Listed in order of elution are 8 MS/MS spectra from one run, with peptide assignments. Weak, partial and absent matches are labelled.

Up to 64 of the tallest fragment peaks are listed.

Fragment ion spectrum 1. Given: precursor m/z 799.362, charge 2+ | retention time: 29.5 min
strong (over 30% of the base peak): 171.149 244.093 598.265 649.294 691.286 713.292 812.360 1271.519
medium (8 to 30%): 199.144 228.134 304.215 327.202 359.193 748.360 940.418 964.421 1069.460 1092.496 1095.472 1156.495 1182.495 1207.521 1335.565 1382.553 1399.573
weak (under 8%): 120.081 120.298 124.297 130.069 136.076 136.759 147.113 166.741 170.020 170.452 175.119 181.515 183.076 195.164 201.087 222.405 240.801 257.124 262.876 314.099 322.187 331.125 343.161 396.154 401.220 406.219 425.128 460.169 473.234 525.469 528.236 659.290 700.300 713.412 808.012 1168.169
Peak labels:
- y_1, 175.119
- y_2, 322.187
- y_4, 598.265
- y_5, 713.292
- y_6, 812.360
- y_7, 940.418
- y_8, 1069.460
- y_9, 1156.495
- y_10, 1271.519
- y_11, 1399.573
- y_11++, 700.300
- b_2, 199.144
- b_3, 327.202
- y_5-CH4SO, 649.294
- y_6-CH4SO, 748.360
- y_9-CH4SO, 1092.496
- y_10-CH4SO, 1207.521
- y_11-NH3, 1382.553
- y_11-H2O++, 691.286
- a_2, 171.149
- internal-VQ, 228.134
- internal-QD, 244.093
- internal-QDS, 331.125
- internal-VQD, 343.161
- internal-QDSE, 460.169
- imm. F, 120.081
Leading candidate: VVQDSEQVN[Deamidated]EM[Oxidation]FR
Match confidence: 0.99
Explained intensity: 75%
Cleavages seen: 10 of 12
Order not shown by the fragments: E10-M11

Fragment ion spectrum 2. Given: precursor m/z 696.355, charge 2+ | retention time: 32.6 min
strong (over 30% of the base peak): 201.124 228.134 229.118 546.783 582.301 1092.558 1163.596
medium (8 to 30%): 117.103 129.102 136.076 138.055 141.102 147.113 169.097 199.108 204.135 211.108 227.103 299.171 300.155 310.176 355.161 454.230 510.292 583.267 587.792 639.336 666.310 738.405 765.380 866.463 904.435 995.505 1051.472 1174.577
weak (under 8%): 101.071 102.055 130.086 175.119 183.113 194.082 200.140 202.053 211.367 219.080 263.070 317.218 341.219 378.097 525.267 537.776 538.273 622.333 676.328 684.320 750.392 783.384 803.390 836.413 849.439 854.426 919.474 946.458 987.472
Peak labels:
- y_1, 147.113
- y_2, 310.176
- y_4, 510.292
- y_5, 639.336
- y_6, 738.405
- y_7, 866.463
- y_8, 995.505
- y_9, 1092.558
- y_9++, 546.783
- y_10, 1163.596
- y_10++, 582.301
- b_2, 229.118
- b_3, 300.155
- y_1-H2O, 129.102
- y_1-NH3, 130.086
- y_7-NH3, 849.439
- y_9-H2O++, 537.776
- y_9-NH3++, 538.273
- b_2-H2O, 211.108
- a_2, 201.124
- internal-AP-CO, 141.102
- internal-AP, 169.097
- internal-PE-CO, 199.108
- internal-QV-CO, 200.140
- internal-PE, 227.103
- internal-QV, 228.134
- internal-PEQ, 355.161
- internal-PEQV, 454.230
- internal-PEQVET, 684.320
- imm. Q, 101.071
- imm. E, 102.055
- imm. Y, 136.076
Leading candidate: VQ[Deamidated]APEQVETVYK
Match confidence: 0.65
Not ruled out: VQAPEQVETVYK with an M+1 precursor - 0.30
Either deamidation, or the instrument picked a heavier isotope.

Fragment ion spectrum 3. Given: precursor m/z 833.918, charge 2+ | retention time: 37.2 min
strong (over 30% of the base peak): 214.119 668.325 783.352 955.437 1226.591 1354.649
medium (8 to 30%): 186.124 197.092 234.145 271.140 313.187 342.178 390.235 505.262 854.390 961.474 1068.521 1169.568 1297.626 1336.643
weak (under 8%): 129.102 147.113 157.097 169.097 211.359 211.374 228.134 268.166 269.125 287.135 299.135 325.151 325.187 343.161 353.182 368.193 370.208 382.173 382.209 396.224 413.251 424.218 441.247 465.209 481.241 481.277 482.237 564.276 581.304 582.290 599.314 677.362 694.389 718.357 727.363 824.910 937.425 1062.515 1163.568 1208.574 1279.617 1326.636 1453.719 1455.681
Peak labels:
- y_1, 147.113
- y_2, 234.145
- y_4, 390.235
- y_5, 505.262
- y_6, 668.325
- y_7, 783.352
- y_8, 854.390
- y_9, 955.437
- y_10, 1068.521
- y_11, 1169.568
- y_12, 1226.591
- y_13, 1297.626
- y_14, 1354.649
- y_15, 1453.719
- y_15++, 727.363
- b_2, 214.119
- b_3, 313.187
- b_4, 370.208
- b_5, 441.247
- b_7, 599.314
- y_1-H2O, 129.102
- y_9-H2O, 937.425
- y_12-H2O, 1208.574
- y_13-H2O, 1279.617
- y_14-H2O, 1336.643
- y_15-H2O++, 718.357
- b_2-NH3, 197.092
- b_4-NH3, 353.182
- b_5-NH3, 424.218
- b_6-NH3, 481.241
- b_7-H2O, 581.304
- b_7-NH3, 582.290
- b_8-H2O, 694.389
- a_2, 186.124
- a_5, 413.251
- p-H2O++, 824.910
- internal-VG, 157.097
- internal-VGA, 228.134
- internal-NVG, 271.140
- internal-GAGT, 287.135
- internal-NVGA, 342.178
Leading candidate: VNVGAGTITAN[Deamidated]YDGVSK
Match confidence: 0.98
Explained intensity: 84%
Cleavages seen: 14 of 16
Order not shown by the fragments: V1-N2, G14-V15

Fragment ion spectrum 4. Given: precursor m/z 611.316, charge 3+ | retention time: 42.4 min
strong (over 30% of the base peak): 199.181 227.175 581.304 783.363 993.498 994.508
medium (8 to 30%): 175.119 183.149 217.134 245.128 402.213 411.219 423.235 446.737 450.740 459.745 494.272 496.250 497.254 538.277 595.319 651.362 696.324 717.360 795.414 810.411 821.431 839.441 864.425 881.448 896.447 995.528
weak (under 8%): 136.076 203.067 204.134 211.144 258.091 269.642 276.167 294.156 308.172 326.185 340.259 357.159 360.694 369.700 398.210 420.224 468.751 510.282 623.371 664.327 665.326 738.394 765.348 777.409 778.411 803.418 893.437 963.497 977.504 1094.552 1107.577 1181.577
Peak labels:
- y_1, 175.119
- y_2, 276.167
- y_3, 423.235
- y_4, 494.272
- y_5, 581.304
- y_7, 783.363
- y_8, 896.447
- y_9, 993.498
- y_9++, 497.254
- y_10, 1094.552
- y_11, 1181.577
- b_2, 245.128
- b_5, 538.277
- b_5++, 269.642
- b_6, 651.362
- b_6++, 326.185
- b_7, 738.394
- b_7++, 369.700
- b_8, 839.441
- b_8++, 420.224
- b_9++, 468.751
- y_7-H2O, 765.348
- b_7-H2O++, 360.694
- b_8-H2O, 821.431
- b_8-H2O++, 411.219
- b_9-H2O++, 459.745
- a_2, 217.134
- a_5, 510.282
- a_6, 623.371
- internal-PI-CO, 183.149
- internal-SD, 203.067
- internal-PI, 211.144
- internal-VGH, 294.156
- internal-GHL, 308.172
- y_9 isotope, 994.508
Leading candidate: PFVGHLSTPISDSAFTR
Match confidence: 0.99
Explained intensity: 61%
Cleavages seen: 12 of 16
Order not shown by the fragments: P1-F2, V3-H5, S11-D12

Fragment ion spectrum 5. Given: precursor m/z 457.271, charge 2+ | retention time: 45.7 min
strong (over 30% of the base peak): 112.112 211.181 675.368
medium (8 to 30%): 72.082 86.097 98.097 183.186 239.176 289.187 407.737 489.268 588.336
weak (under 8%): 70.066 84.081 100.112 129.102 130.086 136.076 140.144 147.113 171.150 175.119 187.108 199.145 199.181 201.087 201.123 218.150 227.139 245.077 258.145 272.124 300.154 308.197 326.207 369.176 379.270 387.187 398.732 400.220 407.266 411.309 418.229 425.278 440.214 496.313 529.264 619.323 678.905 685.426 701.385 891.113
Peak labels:
- y_1, 147.113
- y_2, 218.150
- y_3, 289.187
- y_4, 418.229
- y_5, 489.268
- y_6, 588.336
- y_7, 675.368
- b_2, 239.176
- b_3, 326.207
- b_4, 425.278
- b_5, 496.313
- y_1-H2O, 129.102
- y_1-NH3, 130.086
- y_2-NH3, 201.123
- y_4-H2O, 400.220
- b_3-H2O, 308.197
- b_4-H2O, 407.266
- a_1, 98.097
- a_2, 211.181
- internal-SV, 187.108
- internal-AE, 201.087
- internal-SVA, 258.145
- internal-AEA, 272.124
- internal-VAE, 300.154
- internal-SVAE, 387.187
- imm. V, 72.082
- imm. K-NH3, 84.081
- imm. L/I, 86.097
Leading candidate: [Delta:H(2)C(2)]-VLSVAEAAK
Match confidence: 0.80

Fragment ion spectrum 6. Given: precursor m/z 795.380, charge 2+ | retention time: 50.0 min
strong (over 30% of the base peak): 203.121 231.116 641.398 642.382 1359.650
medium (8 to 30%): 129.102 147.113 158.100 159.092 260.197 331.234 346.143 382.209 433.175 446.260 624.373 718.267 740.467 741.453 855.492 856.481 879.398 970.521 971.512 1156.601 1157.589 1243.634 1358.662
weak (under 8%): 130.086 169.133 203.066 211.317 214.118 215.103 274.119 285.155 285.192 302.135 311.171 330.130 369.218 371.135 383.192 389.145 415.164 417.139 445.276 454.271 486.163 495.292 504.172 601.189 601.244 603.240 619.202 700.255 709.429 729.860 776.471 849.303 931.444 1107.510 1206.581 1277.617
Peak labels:
- y_1, 147.113
- y_2, 260.197
- y_3, 331.234
- y_4, 446.260
- y_6, 642.382
- y_7, 741.453
- y_8, 856.481
- y_9, 971.512
- y_10, 1157.589
- y_12, 1359.650
- y_13++, 729.860
- b_2, 231.116
- b_3, 346.143
- b_4, 433.175
- b_7, 849.303
- y_1-H2O, 129.102
- y_1-NH3, 130.086
- b_4-H2O, 415.164
- b_5-H2O, 601.244
- a_2, 203.121
- internal-N[Deamidated]S, 203.066
- internal-VN[Deamidated], 215.103
- internal-SW, 274.119
- internal-VN[Deamidated]S, 302.135
- internal-DDV, 330.130
- internal-N[Deamidated]SW-H2O, 371.135
- internal-PVN[Deamidated]A, 383.192
- internal-N[Deamidated]SW, 389.145
- internal-WDD, 417.139
- internal-N[Deamidated]SWD, 504.172
- imm. W, 159.092
Leading candidate: MVN[Deamidated]SWDDVPVN[Deamidated]ALK
Match confidence: 0.98
Explained intensity: 62%
Cleavages seen: 12 of 13
Order not shown by the fragments: P9-V10

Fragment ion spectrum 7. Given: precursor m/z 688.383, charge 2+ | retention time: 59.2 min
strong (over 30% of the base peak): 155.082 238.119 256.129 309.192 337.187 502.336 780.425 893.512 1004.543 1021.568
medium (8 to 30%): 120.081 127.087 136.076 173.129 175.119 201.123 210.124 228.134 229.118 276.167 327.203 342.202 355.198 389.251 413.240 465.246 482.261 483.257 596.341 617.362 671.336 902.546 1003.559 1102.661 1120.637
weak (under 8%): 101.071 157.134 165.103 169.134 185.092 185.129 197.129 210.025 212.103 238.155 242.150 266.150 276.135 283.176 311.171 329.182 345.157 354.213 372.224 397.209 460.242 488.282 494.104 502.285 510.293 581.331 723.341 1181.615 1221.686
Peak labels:
- y_1, 175.119
- y_2, 276.167
- y_3, 389.251
- y_4, 502.336
- y_5, 617.362
- y_6, 780.425
- y_7, 893.512
- y_8, 1021.568
- y_9, 1120.637
- y_10, 1221.686
- b_2, 155.082
- b_3, 256.129
- b_4, 355.198
- b_5, 483.257
- b_6, 596.341
- y_3-NH3, 372.224
- y_8-H2O, 1003.559
- y_8-NH3, 1004.543
- y_8-H2O++, 502.285
- b_3-H2O, 238.119
- b_4-H2O, 337.187
- b_5-H2O, 465.246
- a_2, 127.087
- a_3, 228.134
- a_4, 327.203
- internal-TV-CO, 173.129
- internal-TV, 201.123
- internal-DL, 229.118
- internal-QL, 242.150
- internal-TVQ-H2O, 311.171
- internal-TVQ, 329.182
- internal-DLL, 342.202
- imm. Q, 101.071
- imm. Y, 136.076
Leading candidate: [Delta:H(2)C(2)]-AGTVQLYDLLTR
Match confidence: 0.85
Explained intensity: 78%
Cleavages seen: 10 of 11
Order not shown by the fragments: A1-G2

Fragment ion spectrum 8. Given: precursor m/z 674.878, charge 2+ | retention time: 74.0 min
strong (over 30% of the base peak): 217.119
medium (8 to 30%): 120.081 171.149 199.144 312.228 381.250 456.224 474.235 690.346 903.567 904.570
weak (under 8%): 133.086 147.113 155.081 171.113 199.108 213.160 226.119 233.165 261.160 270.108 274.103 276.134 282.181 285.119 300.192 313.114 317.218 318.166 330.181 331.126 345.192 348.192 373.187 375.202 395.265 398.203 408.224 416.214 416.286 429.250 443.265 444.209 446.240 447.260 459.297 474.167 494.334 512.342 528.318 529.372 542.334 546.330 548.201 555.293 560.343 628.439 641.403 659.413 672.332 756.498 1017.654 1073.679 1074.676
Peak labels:
- y_2, 217.119
- y_3, 318.166
- y_7, 690.346
- b_2, 199.144
- b_3, 312.228
- b_4, 459.297
- b_5, 546.330
- b_6, 659.413
- y_2-H2O, 199.108
- y_7-H2O, 672.332
- b_5-H2O, 528.318
- b_6-H2O, 641.403
- a_2, 171.149
- internal-PG, 155.081
- internal-VL, 213.160
- internal-PGA, 226.119
- internal-LF-CO, 233.165
- internal-LF, 261.160
- internal-GAF, 276.134
- internal-LFS-H2O, 330.181
- internal-LFS, 348.192
- internal-PGAF, 373.187
- internal-VLFS, 447.260
- internal-PGAFT, 474.235
- imm. F, 120.081
Leading candidate: VVLFSLPGAFTPT
Match confidence: 0.99
Explained intensity: 60%
Cleavages seen: 7 of 12
Order not shown by the fragments: P7-F10, P12-T13

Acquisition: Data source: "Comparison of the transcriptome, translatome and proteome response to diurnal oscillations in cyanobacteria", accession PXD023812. Taxon: Synechocystis sp. PCC 6803 substr. GT-I. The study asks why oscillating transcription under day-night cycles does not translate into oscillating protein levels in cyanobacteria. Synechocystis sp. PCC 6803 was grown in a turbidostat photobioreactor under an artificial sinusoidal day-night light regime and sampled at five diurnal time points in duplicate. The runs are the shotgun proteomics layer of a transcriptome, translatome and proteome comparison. Conditions of this sample: strain: PCC 6803 substrain GT-I; material: cells; medium: BG-11; setting: turbidostat photobioreactor, artificial day-night light regime, 7% CO2. Proteolytic enzyme: trypsin. The instrument in this experiment was Q Exactive HF; ions were fragmented by HCD.